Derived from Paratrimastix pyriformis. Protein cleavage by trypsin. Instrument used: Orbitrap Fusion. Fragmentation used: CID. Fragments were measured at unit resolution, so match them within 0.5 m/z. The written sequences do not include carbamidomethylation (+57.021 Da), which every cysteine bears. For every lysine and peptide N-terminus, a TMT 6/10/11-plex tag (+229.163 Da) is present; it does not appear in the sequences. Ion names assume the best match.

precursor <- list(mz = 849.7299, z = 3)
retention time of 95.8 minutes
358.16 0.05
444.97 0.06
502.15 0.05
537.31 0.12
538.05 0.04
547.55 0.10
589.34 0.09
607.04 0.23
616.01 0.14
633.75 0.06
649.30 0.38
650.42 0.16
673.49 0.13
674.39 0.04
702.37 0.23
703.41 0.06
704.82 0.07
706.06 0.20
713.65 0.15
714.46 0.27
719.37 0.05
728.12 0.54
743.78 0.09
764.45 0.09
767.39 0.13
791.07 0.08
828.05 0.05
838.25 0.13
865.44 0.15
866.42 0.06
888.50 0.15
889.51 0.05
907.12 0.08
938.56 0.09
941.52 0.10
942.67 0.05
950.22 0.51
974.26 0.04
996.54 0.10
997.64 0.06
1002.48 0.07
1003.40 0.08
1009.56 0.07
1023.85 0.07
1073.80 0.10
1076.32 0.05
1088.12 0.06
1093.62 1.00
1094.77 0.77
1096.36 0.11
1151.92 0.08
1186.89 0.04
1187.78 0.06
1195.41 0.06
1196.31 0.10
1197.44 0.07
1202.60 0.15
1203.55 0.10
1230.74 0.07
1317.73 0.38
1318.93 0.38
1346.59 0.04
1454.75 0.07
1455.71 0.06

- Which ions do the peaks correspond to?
  649.30 -> y5; 764.45 -> y6; 865.44 -> y7; 996.54 -> y8; 1093.62 -> y9; 547.55 -> y9++; 673.49 -> y11++; 358.16 -> b1; 589.34 -> b3; 702.37 -> b4; 888.50 -> b5; 1002.48 -> b6; 537.31 -> b7++; 1202.60 -> b8; 1317.73 -> b9; 1454.75 -> b10; 728.12 -> b10++; 950.22 -> b14++; 607.04 -> y10-H2O++; 767.39 -> b11-H2O++; 616.01 -> y10++ or y15+++; 650.42 -> y5 isotope; 703.41 -> b4 isotope; 866.42 -> y7 isotope; 889.51 -> b5 isotope; 997.64 -> y8 isotope; 1094.77 -> y9 isotope; 1203.55 -> b8 isotope; 1318.93 -> b9 isotope; 1455.71 -> b10 isotope

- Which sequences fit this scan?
    QACLWNAEDHPMTDFQQAR (almost certain)

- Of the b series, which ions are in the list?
  b1, b3, b4, b5, b6, b7, b8, b9, b10 and b14.

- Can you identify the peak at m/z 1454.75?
  m/z 1454.75 corresponds to b10, i.e. the first 10 residues (QACLWNAEDH), charge 1+.

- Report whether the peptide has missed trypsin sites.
  None.